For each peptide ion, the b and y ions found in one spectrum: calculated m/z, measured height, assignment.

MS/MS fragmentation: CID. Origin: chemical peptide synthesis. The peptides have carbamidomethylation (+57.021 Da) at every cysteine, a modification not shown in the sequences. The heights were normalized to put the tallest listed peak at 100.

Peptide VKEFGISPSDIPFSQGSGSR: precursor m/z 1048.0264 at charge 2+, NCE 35
- 319.172 1 y3
- 357.213 2 b3
- 406.204 1 y4
- 463.226 5 y5
- 504.282 3 b4
- 518.265 1 y10 2+
- 561.303 2 b5
- 591.284 3 y6
- 619.294 1 y12 2+
- 674.387 23 b6
- 678.317 11 y7
- 709.372 1 b13 2+
- 711.336 1 y14 2+
- 752.888 1 b14 2+
- 761.419 22 b7
- 796.389 1 y16 2+
- 825.385 3 y8
- 845.428 1 b16 2+
- 858.472 2 b8
- 917.455 1 b18 2+
- 922.438 100 y9
- 934.445 2 y18 2+
- 945.504 5 b9
- 1035.522 52 y10
- 1060.531 22 b10
- 1150.549 5 y11
- 1173.615 38 b11
- 1237.581 4 y12
- 1270.668 2 b12
- 1334.634 81 y13
- 1417.736 5 b13
- 1421.666 63 y14
- 1504.768 2 b14
- 1534.750 6 y15
- 1591.771 9 y16
- 1632.827 3 b15
- 1689.848 1 b16
- 1738.839 3 y17
- 1776.880 1 b17
- 1833.902 1 b18
- 1867.882 2 y18
- 1920.934 1 b19

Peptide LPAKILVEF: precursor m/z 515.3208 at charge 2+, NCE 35
- 166.086 11 y1
- 211.144 5 b2
- 262.184 1 b5 2+
- 282.181 1 b3
- 295.129 7 y2
- 368.260 2 b7 2+
- 374.734 1 y6 2+
- 394.197 8 y3
- 410.252 6 y7 2+
- 410.276 6 b4
- 432.781 32 b8 2+
- 458.779 100 y8 2+
- 507.281 4 y4
- 523.360 3 b5
- 620.365 1 y5
- 636.444 18 b6
- 735.513 44 b7
- 748.460 4 y6
- 819.497 19 y7
- 864.555 36 b8
- 916.550 8 y8

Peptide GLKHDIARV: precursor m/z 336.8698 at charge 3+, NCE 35
- 118.086 22 y1
- 171.113 16 b2
- 173.116 3 y3 2+
- 218.637 21 b4 2+
- 276.150 72 b5 2+
- 287.171 37 y5 2+
- 332.692 6 b6 2+
- 345.224 94 y3
- 355.701 39 y6 2+
- 368.211 6 b7 2+
- 419.748 68 y7 2+
- 436.267 15 b4
- 446.262 100 b8 2+
- 458.309 51 y4
- 476.290 6 y8 2+
- 551.294 26 b5
- 573.336 33 y5
- 710.394 3 y6